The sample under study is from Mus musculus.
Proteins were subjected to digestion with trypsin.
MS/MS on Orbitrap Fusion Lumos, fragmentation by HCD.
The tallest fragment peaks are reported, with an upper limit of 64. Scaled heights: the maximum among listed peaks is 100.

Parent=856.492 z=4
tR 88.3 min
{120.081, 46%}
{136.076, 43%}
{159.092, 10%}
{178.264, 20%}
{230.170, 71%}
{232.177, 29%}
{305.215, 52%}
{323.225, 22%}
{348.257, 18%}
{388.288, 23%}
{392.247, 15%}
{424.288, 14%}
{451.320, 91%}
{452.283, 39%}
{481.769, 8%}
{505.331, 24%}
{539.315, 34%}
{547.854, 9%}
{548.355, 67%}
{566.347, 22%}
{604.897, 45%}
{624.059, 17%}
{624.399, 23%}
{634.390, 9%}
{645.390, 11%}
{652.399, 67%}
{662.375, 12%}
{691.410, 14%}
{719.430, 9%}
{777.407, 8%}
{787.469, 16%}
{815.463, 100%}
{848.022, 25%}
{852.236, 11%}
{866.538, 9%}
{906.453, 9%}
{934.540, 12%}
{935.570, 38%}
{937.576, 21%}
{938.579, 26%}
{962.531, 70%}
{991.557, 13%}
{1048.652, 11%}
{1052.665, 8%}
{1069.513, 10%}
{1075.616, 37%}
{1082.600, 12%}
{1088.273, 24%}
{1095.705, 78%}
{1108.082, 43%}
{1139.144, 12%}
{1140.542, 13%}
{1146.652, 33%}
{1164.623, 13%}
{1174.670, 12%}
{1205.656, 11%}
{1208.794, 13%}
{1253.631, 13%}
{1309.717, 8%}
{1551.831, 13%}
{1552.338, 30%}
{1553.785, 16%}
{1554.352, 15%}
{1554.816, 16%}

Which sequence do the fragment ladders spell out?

Taking the precursor at m/z 856.492 with its charge of 4+, we get a neutral mass of 3421.939 Da.

y series | from C-terminus | start H2O + H+ (19.018):
y1 451.320: +432.302 = K(+304.21)
y2 566.347: +115.027 = D
y4 1095.705: +529.358 = perhaps K(+304.21) + P (order unknown)
y5 1208.794: +113.089 = L/I
Gap from the last y ion to MH+: 2214.15 = an unassigned stretch

The b series is read from the N-terminus and starts from a proton (1.007):
b1 452.283: +451.276 = F with the terminal +304.21
b2 539.315: +87.032 = S
b3 652.399: +113.084 = L/I
b4 815.463: +163.064 = Y
b5 962.531: +147.068 = F
b6 1075.616: +113.085 = L/I
b7 1146.652: +71.036 = A
b8 1309.717: +163.065 = Y
b10 1553.785: +244.068 = perhaps D + E (order unknown)

Between the cleavages of b 1553.785 and y 1208.794, by the precursor mass: 661.37 = an unassigned stretch

Reading, N- to C-terminus: (+304.21)-FSLYFLAY{244.068}{661.37}L{529.358}DK(+304.21) (unresolved stretches are given as masses). Each L may be isoleucine.

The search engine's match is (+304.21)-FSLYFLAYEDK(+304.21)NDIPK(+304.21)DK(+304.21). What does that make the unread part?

244.068: ED, 244.070 by calculation
661.37: K(+304.21)ND, 661.372 by calculation
529.358: PK(+304.21), 529.355 by calculation
Whole peptide: calculated 3421.928 Da, measured 3421.939.

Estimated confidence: confident
Fragment ions:
  120.081 imm F
  136.076 imm Y
  305.215 intact tag
  424.288 a1
  451.320 y1
  452.283 b1
  539.315 b2
  548.355 y4 2+
  566.347 y2
  604.897 y5 2+
  624.059 y8 3+
  624.399 a3
  634.390 b3-H2O
  645.390 int. PK(+304.21)D
  652.399 b3
  662.375 int. DK(+304.21)N
  719.430 y7 2+
  777.407 int. DK(+304.21)ND
  787.469 a4
  815.463 b4
  852.236 parent-NH3 4+
  934.540 a5
  962.531 b5
  1075.616 b6
  1095.705 y4
  1108.082 b13 2+
  1139.144 y11 2+
  1146.652 b7
  1164.623 b14 2+
  1174.670 y12 2+
  1208.794 y5
  1309.717 b8
  1553.785 b10